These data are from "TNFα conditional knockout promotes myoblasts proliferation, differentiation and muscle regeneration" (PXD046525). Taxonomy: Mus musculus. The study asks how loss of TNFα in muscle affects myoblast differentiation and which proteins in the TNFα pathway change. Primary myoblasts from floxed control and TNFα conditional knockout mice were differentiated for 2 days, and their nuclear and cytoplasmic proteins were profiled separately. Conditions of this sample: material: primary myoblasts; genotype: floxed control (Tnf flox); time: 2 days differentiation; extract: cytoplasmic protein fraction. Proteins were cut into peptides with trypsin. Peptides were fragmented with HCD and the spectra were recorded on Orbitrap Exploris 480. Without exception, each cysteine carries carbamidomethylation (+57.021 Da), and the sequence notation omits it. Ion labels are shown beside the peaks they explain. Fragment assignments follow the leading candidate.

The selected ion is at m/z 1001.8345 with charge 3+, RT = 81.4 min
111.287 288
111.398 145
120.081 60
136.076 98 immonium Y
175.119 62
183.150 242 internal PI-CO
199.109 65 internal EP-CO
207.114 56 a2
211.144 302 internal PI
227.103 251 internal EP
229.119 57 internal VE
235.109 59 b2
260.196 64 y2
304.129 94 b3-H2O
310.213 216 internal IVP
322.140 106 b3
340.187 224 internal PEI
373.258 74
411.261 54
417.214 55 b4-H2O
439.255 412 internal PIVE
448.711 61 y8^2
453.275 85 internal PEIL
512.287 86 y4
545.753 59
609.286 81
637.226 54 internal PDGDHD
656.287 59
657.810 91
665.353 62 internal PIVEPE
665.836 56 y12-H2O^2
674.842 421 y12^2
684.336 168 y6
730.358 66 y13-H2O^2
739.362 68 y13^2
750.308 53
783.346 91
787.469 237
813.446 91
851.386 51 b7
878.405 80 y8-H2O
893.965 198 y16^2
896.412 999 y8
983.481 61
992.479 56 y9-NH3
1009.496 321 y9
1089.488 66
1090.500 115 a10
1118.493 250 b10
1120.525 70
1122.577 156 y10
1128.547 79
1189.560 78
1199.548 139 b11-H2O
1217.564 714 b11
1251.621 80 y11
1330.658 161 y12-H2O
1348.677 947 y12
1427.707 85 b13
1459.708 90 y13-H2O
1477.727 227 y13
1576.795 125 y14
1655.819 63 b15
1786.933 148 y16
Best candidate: YASICQQN[Ammonia-loss]GIVPIVEPEILPDGDHDLK
Match confidence: 60%